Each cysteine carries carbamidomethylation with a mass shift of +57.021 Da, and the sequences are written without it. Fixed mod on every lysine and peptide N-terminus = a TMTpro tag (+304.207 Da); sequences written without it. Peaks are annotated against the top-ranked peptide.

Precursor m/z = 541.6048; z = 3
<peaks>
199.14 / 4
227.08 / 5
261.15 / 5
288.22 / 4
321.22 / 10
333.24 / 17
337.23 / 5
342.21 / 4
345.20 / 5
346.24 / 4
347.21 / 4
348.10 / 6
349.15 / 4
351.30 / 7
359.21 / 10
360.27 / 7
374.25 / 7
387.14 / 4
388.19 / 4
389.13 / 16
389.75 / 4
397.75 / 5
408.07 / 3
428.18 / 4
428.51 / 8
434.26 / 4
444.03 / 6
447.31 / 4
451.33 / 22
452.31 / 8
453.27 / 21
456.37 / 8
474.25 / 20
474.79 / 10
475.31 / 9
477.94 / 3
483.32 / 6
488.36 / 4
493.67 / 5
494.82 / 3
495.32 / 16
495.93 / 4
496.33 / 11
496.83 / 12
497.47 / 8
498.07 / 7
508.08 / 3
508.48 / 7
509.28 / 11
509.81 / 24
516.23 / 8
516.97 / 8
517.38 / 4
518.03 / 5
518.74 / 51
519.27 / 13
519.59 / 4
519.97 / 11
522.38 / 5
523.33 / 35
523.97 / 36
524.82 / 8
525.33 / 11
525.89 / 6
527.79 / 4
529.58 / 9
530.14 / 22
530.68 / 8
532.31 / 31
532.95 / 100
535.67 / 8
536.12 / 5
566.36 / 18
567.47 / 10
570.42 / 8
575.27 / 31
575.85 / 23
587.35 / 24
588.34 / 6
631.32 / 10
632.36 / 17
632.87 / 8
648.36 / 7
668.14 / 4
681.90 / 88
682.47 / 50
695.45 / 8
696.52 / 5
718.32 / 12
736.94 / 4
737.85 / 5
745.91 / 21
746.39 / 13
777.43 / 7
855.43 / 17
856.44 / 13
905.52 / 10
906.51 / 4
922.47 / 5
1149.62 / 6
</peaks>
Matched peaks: 261.15 (y2 +QN) | 474.25 (y4 +NV) | 587.35 (y5 +L) | 718.32 (y6 +M) | 434.26 (b1 +E) | 648.36 (b3 +VD) | 777.43 (b4 +E) | 905.52 (b5 +Q) | 453.27 (b5^2+) | 518.74 (b6^2+ +M) | 1149.62 (b7 +L) | 575.27 (b7^2+) | 632.36 (b8^2+ +N) | 681.90 (b9^2+ +V) | 745.91 (b10^2+ +Q) | 342.21 (y3-18) | 509.81 (b6-18^2+) | 566.36 (b7-18^2+) | 535.67 (precursor-18^3+) | 588.34 (y5 13C) | 906.51 (b5 13C)
Call: EVDEQMLNVQN (good)
PTMs: only the fixed ones
Precursor mass error: -1.0 ppm
Bonds covered: 9 of 10
Termini: one end was not made by the enzyme

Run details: Sample source (organism): Homo sapiens. The peptides come from proteins digested with trypsin. Data were collected with CID fragmentation on Orbitrap Fusion Lumos. Fragment masses are of low resolution, good to about 0.5 m/z.